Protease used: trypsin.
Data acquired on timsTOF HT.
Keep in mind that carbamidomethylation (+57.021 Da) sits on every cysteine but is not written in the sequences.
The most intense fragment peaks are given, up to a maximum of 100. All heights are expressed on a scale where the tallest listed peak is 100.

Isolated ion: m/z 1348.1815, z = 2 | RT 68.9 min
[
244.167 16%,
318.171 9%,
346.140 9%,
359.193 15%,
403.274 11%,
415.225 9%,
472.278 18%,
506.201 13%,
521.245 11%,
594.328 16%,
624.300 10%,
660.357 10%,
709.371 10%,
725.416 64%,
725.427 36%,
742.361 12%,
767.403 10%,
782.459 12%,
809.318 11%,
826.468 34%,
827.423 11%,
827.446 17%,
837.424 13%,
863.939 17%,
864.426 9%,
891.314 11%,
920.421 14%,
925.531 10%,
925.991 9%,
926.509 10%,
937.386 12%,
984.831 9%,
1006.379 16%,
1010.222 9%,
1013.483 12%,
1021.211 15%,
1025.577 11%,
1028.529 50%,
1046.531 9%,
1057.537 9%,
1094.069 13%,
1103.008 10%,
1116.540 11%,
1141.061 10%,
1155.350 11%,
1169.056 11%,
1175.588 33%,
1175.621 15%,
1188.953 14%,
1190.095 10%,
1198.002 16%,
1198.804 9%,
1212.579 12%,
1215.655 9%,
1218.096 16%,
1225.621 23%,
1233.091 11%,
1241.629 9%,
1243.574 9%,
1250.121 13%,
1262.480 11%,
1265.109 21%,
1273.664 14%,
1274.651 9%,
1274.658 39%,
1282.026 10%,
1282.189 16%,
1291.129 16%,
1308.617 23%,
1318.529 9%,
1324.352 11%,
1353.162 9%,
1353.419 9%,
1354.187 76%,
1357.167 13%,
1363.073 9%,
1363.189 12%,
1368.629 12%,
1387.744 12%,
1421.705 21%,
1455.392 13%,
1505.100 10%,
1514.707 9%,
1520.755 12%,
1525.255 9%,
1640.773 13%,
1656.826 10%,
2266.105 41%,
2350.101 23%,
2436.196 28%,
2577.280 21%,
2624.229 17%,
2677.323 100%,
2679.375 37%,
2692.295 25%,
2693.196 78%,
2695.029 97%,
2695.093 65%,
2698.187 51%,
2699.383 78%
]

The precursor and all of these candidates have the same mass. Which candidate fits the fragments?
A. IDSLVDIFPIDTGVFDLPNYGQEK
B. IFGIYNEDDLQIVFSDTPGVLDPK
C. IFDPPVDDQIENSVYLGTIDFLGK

Option B. Matches (b and y ions) = 1 for A, 15 for B and 1 for C.

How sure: 99%
What each peak is: 244.167 -> y2+, 359.193 -> y3+, 472.278 -> y4+, 725.416 -> y7+, 826.468 -> y8+, 1028.529 -> y10+, 1175.588 -> y11+, 1274.658 -> y12+, 1387.744 -> y13+, 1218.096 -> y22++, 594.328 -> b5+, 837.424 -> b7+, 1308.617 -> b11+, 1421.705 -> b12+, 1520.755 -> b13+, 863.939 -> y16-NH3++